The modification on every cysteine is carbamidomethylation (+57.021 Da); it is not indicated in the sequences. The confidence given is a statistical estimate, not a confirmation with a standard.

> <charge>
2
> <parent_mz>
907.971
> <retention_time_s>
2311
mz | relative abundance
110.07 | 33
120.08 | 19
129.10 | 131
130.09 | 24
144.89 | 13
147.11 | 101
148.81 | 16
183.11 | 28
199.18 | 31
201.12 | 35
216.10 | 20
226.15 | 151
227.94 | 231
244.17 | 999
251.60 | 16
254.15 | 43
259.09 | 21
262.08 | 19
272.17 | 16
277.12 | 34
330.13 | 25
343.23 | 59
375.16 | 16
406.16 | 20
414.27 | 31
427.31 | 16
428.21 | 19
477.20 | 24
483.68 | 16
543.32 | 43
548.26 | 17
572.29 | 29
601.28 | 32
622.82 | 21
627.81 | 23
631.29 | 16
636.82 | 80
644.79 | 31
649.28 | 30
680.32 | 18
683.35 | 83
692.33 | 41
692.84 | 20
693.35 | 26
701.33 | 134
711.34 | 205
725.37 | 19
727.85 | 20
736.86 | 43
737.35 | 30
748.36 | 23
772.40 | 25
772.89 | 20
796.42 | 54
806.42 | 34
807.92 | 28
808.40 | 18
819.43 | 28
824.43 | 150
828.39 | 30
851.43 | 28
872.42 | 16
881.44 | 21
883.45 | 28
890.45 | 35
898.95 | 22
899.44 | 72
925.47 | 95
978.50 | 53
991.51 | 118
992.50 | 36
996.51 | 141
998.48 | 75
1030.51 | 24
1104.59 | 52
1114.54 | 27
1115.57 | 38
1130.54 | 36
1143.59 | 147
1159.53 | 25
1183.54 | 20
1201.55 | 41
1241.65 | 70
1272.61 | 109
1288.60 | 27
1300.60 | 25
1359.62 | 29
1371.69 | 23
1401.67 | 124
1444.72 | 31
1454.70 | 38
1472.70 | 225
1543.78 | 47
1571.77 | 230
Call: ISASSQHLTAFEEAVPK
Match probability: 99%
Not ruled out: nothing close
Modified residues: none; Molecular formula: C80H127N21O27; Monoisotopic mass: 1813.9210 Da; Matched intensity: 77%; Cleavages seen: 14 of 16; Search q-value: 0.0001; Taxon: Heterocephalus glaber; Observed mass: 1813.927 Da; Residues whose order the peaks leave open: S4-Q6
Assignments: 110.07: H immonium, 120.08: F immonium, 129.10: y1-H2O, 130.09: y1-NH3, 147.11: y1, 183.11: b2-H2O, 201.12: b2, 216.10: internal-SQ, 226.15: y2-H2O, 244.17: y2, 254.15: b3-H2O, 259.09: internal-EE, 272.17: b3, 277.12: internal-FE, 330.13: internal-EEA, 343.23: y3, 406.16: internal-FEE, 414.27: y4, 428.21: b5-H2O, 477.20: internal-AFEE, 543.32: y5, 572.29: b11²⁺, 627.81: b12-H2O²⁺, 636.82: b12²⁺, 683.35: a7, 692.33: b13-H2O²⁺, 701.33: b13²⁺, 711.34: b7, 727.85: b14-H2O²⁺, 736.86: b14²⁺, 772.40: y14²⁺, 806.42: b8-H2O, 807.92: y15²⁺, 819.43: y7, 824.43: b8, 851.43: y16²⁺, 890.45: y8, 898.95: parent-H2O²⁺, 899.44: parent-NH3²⁺, 925.47: b9, 978.50: b10-H2O, 991.51: y9, 996.51: b10, 1104.59: y10, 1143.59: b11, 1241.65: y11, 1272.61: b12, 1401.67: b13, 1454.70: b14-H2O, 1472.70: b14, 1543.78: y14, 1571.77: b15

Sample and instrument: Species listed for the study: Mus musculus and Heterocephalus glaber. Tissue homogenized in RIPA, SDS-PAGE, gel bands (22-65 kDa) excised, reduced, alkylated, trypsin digested, StageTip cleanup; nanoLC C18 on Orbitrap Exploris 480 with FAIMS (-40/-60 V), DDA top 12. Experimental condition: extract: in-gel tryptic digest. Protease used: trypsin. Spectra were recorded on Orbitrap Exploris 480 using HCD fragmentation.